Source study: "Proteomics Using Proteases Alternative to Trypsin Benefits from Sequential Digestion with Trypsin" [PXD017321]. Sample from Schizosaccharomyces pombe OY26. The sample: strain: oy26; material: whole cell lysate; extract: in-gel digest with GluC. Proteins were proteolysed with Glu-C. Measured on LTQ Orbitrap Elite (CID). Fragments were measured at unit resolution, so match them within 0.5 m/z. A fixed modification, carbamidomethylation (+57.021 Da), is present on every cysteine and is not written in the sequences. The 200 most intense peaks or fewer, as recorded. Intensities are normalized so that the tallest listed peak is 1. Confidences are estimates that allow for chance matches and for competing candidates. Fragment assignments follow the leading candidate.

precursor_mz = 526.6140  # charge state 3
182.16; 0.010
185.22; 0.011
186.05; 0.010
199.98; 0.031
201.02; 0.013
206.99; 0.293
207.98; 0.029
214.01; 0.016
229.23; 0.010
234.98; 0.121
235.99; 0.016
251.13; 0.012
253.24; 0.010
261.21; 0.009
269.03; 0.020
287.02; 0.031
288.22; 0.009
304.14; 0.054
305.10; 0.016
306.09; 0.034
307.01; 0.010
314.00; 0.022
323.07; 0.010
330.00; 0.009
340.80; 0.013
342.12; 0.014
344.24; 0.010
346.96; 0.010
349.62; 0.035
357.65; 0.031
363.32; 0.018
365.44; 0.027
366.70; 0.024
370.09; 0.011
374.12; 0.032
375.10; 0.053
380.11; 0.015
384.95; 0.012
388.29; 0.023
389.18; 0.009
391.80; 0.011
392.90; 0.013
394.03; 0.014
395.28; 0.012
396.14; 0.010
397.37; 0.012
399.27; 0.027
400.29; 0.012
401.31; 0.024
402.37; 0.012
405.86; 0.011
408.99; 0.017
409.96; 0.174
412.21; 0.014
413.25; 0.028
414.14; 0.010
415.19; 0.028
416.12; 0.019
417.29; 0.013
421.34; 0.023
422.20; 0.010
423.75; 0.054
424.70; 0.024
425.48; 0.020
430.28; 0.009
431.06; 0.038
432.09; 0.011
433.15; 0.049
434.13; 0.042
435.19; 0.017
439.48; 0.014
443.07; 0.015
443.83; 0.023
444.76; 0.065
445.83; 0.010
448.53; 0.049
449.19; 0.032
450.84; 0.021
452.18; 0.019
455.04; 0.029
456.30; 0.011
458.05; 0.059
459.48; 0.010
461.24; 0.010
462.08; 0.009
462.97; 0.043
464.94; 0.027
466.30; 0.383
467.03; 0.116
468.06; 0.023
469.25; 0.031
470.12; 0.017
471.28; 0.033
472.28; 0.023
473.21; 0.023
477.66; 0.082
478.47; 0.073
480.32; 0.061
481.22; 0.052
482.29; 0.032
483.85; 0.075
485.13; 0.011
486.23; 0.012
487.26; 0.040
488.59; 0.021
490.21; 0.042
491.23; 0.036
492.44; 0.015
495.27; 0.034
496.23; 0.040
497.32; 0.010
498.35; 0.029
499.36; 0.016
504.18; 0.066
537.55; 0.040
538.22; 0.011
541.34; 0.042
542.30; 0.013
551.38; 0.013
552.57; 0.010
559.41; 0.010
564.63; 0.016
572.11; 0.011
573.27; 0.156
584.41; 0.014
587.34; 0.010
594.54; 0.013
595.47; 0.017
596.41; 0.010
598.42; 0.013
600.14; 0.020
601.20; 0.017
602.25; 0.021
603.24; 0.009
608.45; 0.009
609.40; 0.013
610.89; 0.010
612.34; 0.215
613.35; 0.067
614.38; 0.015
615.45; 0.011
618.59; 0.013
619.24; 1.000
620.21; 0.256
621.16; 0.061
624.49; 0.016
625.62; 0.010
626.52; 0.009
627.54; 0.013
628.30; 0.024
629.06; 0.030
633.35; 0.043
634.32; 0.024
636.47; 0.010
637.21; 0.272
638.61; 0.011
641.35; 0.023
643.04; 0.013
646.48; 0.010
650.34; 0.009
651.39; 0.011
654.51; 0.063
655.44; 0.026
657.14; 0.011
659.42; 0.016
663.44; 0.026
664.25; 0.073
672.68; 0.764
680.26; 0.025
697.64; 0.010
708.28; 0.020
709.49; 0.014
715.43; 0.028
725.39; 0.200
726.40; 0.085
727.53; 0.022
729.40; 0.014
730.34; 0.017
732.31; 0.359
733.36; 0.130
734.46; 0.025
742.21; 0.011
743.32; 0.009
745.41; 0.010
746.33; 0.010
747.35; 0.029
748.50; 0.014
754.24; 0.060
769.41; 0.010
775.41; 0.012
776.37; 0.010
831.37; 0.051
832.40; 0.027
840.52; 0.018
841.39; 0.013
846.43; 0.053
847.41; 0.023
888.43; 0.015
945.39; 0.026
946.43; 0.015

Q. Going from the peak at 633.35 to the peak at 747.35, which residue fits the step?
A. The spacing comes out at 114.00. That corresponds to asparagine (N), residue mass 114.04.

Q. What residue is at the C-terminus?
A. E (glutamate).

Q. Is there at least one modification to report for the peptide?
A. No, nothing to report.

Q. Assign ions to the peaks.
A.
a2 206.99
b2 234.98
y2 304.14
b3 306.09
y3 433.15
b13+++ 477.66
y4 504.18
b11++ or y10++ 573.27
y5 619.24
y5 isotope 620.21
b6 633.35
b6 isotope 634.32
y11++ 637.21
y12++ 672.68
y6 732.31
y6 isotope 733.36
b7 747.35
b7 isotope 748.50
y7 831.37
y7 isotope 832.40
b8 846.43
b8 isotope 847.41
y8 945.39
y8 isotope 946.43

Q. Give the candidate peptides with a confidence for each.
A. AYAKAKNVIDAERE (confidence 99%)